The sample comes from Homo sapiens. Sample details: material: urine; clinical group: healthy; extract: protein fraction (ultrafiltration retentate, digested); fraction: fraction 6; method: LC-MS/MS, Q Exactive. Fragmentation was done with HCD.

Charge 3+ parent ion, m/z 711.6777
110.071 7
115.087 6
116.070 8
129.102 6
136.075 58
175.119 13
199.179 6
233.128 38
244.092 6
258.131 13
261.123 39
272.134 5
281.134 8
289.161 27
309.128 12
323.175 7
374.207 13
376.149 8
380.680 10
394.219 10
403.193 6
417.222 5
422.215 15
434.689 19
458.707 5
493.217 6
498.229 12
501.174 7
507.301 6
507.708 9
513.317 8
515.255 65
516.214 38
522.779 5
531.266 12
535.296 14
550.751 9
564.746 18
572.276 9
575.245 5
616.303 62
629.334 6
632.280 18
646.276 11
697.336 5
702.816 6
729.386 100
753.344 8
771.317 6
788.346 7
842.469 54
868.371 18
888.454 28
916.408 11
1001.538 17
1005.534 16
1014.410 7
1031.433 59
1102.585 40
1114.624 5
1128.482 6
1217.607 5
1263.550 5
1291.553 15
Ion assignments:
| m/z | ion |
|---|---|
| 175.119 | y1 |
| 289.161 | y2 |
| 515.255 | y4 |
| 258.131 | y4++ |
| 616.303 | y5 |
| 729.386 | y6 |
| 842.469 | y7 |
| 1005.534 | y8 |
| 1102.585 | y9 |
| 1217.607 | y10 |
| 261.123 | b2 |
| 417.222 | b3 |
| 531.266 | b4 |
| 788.346 | b6 |
| 916.408 | b7 |
| 458.707 | b7++ |
| 1031.433 | b8 |
| 516.214 | b8++ |
| 1128.482 | b9 |
| 564.746 | b9++ |
| 1291.553 | b10 |
| 646.276 | b10++ |
| 702.816 | b11++ |
| 272.134 | y2-NH3 |
| 498.229 | y4-NH3 |
| 771.317 | b6-NH3 |
| 1014.410 | b8-NH3 |
| 507.708 | b8-NH3++ |
| 233.128 | a2 |
| 1263.550 | a10 |
| 244.092 | int. QD |
| 374.207 | int. PYI |
| 376.149 | int. DPY |
| 501.174 | int. PC(cam)QD |
| 753.344 | int. PRNPC(cam)Q |
| 136.075 | immonium Y |
Hits:
#1 YPRNPC(cam)QDPYILTPENR | very high, 99%
Elemental formula: C93H141N27O29S
Precursor mass error: +0.2 ppm
Protein's organism: Homo sapiens